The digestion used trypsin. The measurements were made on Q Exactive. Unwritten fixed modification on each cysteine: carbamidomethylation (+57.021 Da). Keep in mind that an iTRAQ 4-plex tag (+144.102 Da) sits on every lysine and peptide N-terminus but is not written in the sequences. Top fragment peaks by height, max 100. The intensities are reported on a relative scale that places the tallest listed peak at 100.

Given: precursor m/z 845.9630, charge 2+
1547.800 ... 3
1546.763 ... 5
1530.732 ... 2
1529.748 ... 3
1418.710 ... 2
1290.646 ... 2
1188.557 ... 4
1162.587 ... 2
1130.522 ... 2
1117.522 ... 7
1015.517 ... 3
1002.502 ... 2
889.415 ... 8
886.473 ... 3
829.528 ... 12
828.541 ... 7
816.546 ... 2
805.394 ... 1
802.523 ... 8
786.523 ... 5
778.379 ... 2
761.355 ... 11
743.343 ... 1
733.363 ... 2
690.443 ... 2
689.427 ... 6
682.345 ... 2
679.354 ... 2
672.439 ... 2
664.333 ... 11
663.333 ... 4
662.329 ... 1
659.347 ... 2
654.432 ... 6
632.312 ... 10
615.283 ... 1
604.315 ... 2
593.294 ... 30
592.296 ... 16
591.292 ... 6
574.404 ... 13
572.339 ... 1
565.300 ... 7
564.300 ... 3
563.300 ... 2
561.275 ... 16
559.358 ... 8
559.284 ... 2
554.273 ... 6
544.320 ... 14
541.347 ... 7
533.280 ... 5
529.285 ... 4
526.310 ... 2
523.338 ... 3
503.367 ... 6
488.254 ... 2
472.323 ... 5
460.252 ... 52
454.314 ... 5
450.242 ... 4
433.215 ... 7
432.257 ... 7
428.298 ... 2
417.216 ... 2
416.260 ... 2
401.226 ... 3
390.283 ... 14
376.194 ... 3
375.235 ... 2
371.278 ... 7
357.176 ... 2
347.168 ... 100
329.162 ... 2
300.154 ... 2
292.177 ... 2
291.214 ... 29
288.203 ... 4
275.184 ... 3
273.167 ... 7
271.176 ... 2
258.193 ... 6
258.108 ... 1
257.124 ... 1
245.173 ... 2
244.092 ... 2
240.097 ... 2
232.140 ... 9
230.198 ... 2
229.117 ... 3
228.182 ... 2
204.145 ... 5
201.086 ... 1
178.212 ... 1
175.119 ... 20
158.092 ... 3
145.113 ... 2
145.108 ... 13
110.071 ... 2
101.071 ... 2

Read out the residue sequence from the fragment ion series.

A neutral mass of 1689.911 Da follows from the precursor at m/z 845.9630 with charge 2+.

Starting from water plus a proton (19.018), the y series reads from the C-terminus:
y1 291.214: +272.196 = K(+144.10)
y2 390.283: +99.069 = V
y3 503.367: +113.084 = L/I
y4 574.404: +71.037 = A
y5 689.427: +115.023 = D
y6 802.523: +113.096 = L/I
The whole peptide (MH+) lies 888.40 above the last y ion, matching residues not identified by this step

In the b series, reading runs from the N-terminus and begins at a proton (1.007):
b1 232.140: +231.133 = S with the terminal +144.10
b3 376.194: +144.054 = a gap (could be G + S, in either order)
b4 433.215: +57.021 = G
b5 561.275: +128.060 = Q
b6 632.312: +71.037 = A
b7 761.355: +129.043 = E
b8 889.415: +128.060 = Q
b9 1002.502: +113.087 = L/I
b10 1117.522: +115.020 = D
b11 1188.557: +71.035 = A
Mass difference, last b ion to MH+ minus H2O: 484.35 = residues not identified by this step

Together the steps give S<144.054>GQAEQLDALVK, with each open stretch written as its mass. Leu and Ile weigh the same, so both are written L.

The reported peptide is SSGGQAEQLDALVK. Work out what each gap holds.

144.054: SG, 144.053 by calculation
Its calculated mass is 1689.914 Da, and the precursor gives 1689.911.

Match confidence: 99%
Fragment assignments: {"Imm-Q": 101.071, "tag ion": 145.108, "a_1": 204.145, "b_1": 232.140, "internal GQA": 257.124, "y_1": 291.214, "internal LDA": 300.154, "internal QLD": 357.176, "b_3": 376.194, "y_2": 390.283, "b_4": 433.215, "y_3": 503.367, "a_5": 533.280, "b_5": 561.275, "y_4": 574.404, "a_6": 604.315, "b_6-NH3": 615.283, "b_6": 632.312, "y_5": 689.427, "a_7": 733.363, "b_7-H2O": 743.343, "b_7": 761.355, "y_6": 802.523, "b_8": 889.415, "b_9": 1002.502, "b_10": 1117.522, "b_11": 1188.557}